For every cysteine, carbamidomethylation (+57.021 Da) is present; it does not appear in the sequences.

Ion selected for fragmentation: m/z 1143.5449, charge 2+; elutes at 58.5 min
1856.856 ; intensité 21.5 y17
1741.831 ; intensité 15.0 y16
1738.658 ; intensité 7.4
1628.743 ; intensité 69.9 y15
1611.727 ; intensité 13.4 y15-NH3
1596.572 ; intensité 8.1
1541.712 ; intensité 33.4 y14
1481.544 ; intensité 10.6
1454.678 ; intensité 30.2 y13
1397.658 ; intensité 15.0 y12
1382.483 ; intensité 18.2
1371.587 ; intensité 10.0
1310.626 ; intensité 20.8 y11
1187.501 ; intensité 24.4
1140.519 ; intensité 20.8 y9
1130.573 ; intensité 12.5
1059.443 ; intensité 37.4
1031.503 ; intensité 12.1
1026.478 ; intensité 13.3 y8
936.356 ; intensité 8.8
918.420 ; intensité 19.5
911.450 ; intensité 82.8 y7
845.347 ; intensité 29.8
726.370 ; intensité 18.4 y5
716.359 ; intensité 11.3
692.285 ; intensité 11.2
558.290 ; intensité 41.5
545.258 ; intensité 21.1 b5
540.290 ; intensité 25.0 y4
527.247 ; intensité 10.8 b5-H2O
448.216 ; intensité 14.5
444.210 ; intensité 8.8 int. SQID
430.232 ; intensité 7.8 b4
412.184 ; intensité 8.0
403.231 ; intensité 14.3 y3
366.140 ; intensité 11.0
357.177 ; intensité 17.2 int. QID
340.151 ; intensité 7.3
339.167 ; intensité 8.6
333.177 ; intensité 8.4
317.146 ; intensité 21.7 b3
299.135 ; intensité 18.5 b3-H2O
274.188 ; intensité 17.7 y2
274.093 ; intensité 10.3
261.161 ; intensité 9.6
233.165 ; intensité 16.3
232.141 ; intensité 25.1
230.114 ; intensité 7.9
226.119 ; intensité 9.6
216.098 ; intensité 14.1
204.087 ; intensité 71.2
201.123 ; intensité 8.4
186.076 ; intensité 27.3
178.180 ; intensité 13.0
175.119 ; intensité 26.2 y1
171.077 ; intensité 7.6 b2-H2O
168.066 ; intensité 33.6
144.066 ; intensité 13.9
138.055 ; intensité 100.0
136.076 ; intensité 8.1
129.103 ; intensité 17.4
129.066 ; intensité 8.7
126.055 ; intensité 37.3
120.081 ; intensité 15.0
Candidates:
- TSQIDISSGSGLNDGQWHEVR, 99%
Molecular formula: C95H148N30O36
Calculated mass: 2285.0673 Da
Matched intensity: 42%
Bonds covered: 16 of 20
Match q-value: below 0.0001
Residues whose order the peaks leave open: T1-Q3, G11-L12, G15-Q16

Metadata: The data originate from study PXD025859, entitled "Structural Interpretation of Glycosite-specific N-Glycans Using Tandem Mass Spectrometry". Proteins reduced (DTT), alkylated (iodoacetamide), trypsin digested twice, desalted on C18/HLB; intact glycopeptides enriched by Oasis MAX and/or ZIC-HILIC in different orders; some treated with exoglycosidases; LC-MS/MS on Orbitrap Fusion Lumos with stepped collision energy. Conditions of this sample: organism: Mus musculus; material: brain; treatment: untreated; extract: MAX glycopeptide enrichment. Proteolysis was carried out with trypsin. Fragmentation: HCD; instrument: Orbitrap Fusion Lumos.